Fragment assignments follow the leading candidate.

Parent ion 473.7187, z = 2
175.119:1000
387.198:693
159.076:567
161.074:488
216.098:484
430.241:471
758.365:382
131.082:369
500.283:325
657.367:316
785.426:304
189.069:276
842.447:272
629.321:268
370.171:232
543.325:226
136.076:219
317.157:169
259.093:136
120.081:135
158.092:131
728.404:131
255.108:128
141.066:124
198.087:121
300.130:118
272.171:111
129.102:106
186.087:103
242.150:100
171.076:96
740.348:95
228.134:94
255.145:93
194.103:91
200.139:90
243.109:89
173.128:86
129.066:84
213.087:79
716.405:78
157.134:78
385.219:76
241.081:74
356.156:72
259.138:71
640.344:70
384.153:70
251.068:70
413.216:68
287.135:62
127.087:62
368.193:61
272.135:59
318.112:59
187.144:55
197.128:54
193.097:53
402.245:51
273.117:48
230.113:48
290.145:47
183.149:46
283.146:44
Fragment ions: y1 +R 175.12; y2 +D 290.15; y3 +P 387.20; y4 +I 500.28; y5 +E 629.32; y6 +E 758.37; b2 +GM 189.07; b3 +E 318.11; y1-NH3 158.09; y2-H2O 272.14; y2-NH3 273.12; y3-NH3 370.17; a2 161.07
Candidate sequences:
#1 GMEEIPDR (very strong, 99%)
PTMs: none
Error: +0.3 ppm
Share of listed intensity explained: 37%
Bonds covered: 6 of 7
Protein match: Nicotinate phosphoribosyltransferase (PTSG_10034, F2UPB4)
Residues: 221-228
Species: Salpingoeca rosetta
Neutral mass: 945.423 Da

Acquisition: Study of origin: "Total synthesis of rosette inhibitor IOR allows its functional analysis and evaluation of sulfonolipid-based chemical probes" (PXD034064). Proteins were cut into peptides with trypsin.